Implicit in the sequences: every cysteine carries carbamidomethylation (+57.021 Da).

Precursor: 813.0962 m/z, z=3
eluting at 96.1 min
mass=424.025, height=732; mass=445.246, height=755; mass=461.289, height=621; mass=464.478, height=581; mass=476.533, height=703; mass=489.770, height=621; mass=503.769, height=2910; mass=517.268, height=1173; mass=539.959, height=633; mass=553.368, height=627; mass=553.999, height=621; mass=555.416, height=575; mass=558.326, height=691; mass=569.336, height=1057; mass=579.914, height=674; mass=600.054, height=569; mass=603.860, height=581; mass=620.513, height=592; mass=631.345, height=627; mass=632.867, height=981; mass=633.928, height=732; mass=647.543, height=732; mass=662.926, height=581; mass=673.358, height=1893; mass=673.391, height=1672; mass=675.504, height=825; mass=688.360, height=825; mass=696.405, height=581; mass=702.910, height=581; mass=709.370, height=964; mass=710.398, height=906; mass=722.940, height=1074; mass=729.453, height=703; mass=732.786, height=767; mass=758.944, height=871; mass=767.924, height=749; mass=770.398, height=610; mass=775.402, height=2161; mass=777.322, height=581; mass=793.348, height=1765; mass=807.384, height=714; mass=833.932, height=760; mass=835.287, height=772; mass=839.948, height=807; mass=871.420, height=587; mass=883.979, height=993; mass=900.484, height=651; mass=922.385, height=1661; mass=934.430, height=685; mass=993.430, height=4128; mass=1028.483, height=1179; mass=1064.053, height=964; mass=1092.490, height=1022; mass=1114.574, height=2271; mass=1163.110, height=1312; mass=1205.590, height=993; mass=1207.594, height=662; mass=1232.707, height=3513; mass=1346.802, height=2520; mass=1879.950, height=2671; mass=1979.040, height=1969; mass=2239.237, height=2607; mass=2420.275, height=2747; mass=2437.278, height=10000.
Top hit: LPTFVDVPHLLLVAEM(ox)EGVEGR, probable, 90%
Mods: oxidation on M16 | Explained intensity: 51% | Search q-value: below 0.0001 | Residues the ladder does not order: P2-T3, V7-H9, M16-E17, G18-R22
Fragment assignments: y5 517.268 | y7 793.348 | y8 922.385 | y9 993.430 | y10 1092.490 | y11 1205.590 | y17 1879.950 | y18 1979.040 | y19^3+ 709.370 | y21^3+ 775.402 | b5 558.326 | b6 673.358 | b9^2+ 503.769 | b11 1232.707 | b12^2+ 673.391 | b13^2+ 722.940 | precursor 2437.278 | internal PTFV 445.246 | internal PHLL 461.289

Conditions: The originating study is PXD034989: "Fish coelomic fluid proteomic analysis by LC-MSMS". The digesting enzyme was trypsin. Spectra from timsTOF Pro.